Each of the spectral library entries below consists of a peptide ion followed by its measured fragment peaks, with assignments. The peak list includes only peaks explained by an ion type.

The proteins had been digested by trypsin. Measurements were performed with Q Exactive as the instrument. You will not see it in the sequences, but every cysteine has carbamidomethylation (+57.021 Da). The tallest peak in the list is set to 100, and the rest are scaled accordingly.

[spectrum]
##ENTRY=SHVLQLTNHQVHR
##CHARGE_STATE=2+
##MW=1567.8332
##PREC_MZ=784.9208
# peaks
1344.750	16 "y11"
1245.677	48 "y10"
1132.595	38 "y9"
1004.537	16 "y8"
891.452	26 "y7"
790.405	7 "y6"
676.363	9 "y5"
672.879	12 "y11^2"
437.251	13 "b4"
411.248	6 "y3"
324.166	63 "b3"
306.157	6 "b3-H2O"
225.098	100 "b2"
197.103	8 "a2"
175.119	13 "y1"
Conf.: 0.99